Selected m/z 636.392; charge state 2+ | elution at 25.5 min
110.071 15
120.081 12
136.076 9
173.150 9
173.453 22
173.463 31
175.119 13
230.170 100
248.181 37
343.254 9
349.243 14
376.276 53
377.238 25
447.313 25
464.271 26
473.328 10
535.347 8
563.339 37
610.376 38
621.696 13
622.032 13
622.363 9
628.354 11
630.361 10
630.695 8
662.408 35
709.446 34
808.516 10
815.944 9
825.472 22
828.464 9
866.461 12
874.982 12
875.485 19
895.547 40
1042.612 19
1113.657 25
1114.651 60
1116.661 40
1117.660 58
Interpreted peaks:
376.276 → y1 +K(tmt)
447.313 → y2 +A
610.376 → y3 +Y
709.446 → y4 +V
808.516 → y5 +V
895.547 → y6 +S
377.238 → b1 +(tmt)-F
464.271 → b2 +S
563.339 → b3 +V
662.408 → b4 +V
825.472 → b5 +Y
349.243 → a1
535.347 → a3
120.081 → imm F
136.076 → imm Y
230.170 → whole tag
Likeliest peptide: (tmt)-FSVVYAK(tmt) 99%
PTMs: a TMT 6/10/11-plex tag on the N-terminus and a TMT 6/10/11-plex tag on K7
Formula: C56[13C]8H100N10[15N]2O14
Backbone bonds with an ion: 6 of 6
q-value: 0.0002
Organism: Homo sapiens
Neutral mass: 1270.769 Da
Order taken from the database: none

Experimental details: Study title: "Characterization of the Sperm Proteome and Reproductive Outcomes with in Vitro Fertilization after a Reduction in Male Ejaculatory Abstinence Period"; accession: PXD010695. Source organism: Homo sapiens. Recorded for this sample: material: sperm from semen; clinical group: normal. Proteolysis was carried out with trypsin. MS/MS on Orbitrap Fusion, fragmentation by HCD.